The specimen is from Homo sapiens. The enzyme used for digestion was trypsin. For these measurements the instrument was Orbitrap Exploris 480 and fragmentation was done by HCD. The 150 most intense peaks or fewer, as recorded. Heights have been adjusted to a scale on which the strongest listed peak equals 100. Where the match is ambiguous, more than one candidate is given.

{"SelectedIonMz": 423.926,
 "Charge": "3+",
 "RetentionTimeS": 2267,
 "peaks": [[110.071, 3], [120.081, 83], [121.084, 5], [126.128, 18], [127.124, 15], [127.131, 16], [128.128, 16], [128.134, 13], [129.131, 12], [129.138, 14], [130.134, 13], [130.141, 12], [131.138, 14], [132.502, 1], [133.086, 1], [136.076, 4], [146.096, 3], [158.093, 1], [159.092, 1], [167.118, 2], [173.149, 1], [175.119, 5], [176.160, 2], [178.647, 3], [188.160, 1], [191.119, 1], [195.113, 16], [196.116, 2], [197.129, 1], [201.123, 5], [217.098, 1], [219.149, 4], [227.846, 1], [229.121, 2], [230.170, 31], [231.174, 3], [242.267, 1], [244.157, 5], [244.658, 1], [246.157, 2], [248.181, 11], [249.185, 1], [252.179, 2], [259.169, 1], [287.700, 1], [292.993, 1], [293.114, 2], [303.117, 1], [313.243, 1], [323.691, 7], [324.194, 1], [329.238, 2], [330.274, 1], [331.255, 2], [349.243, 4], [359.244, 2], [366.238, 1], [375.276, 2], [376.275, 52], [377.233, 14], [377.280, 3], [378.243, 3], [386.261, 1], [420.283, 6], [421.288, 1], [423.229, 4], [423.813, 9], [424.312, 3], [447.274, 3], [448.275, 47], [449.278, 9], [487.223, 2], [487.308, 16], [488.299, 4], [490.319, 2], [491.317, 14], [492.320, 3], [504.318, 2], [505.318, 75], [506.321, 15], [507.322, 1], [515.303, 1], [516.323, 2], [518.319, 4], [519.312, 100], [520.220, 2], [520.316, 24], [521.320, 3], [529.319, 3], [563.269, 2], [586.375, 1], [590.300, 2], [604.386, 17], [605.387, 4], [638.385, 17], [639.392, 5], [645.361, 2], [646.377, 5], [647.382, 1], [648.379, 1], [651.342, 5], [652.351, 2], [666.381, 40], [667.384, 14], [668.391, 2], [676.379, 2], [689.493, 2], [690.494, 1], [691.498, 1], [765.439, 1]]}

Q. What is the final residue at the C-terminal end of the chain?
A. Lysine (K).

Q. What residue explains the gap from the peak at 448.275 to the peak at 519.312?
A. Gap 71.037: alanine (A), residue mass 71.037.

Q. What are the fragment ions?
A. 519.312 (b3), 120.081 (immonium F), 376.275 (y1), 448.275 (b2), 666.381 (b4), 230.170 (whole tag), 520.316 (b3 iso1), 126.128 (tag reporter), 638.385 (a4), 604.386 (y3), 127.131 (tag reporter), 128.128 (tag reporter), 127.124 (tag reporter), 129.138 (tag reporter), 491.317 (a3), 131.138 (tag reporter), 667.384 (b4 iso1), 130.134 (tag reporter), 128.134 (tag reporter), 129.131 (tag reporter), 130.141 (tag reporter), 449.278 (b2 iso1), 420.283 (a2), 639.392 (a4 iso1), 121.084 (immonium F iso1), 349.243 (a1), 605.387 (y3 iso1), 492.320 (a3 iso1), 377.280 (y1 iso1), 521.320 (b3 iso2), 231.174 (whole tag iso1), 668.391 (b4 iso2), 246.157 (y2²⁺), 421.288 (a2 iso1), 586.375 (y3-H2O)

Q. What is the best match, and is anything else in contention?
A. {"[+229.1629]-FAAFIDK[+229.1629]": "near certain"}

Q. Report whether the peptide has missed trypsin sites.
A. Zero missed sites.

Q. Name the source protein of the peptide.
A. Keratin, type II cuticular Hb3 (KRT83, P78385), residues 122 to 128; it is shared, with other genes numbering 3.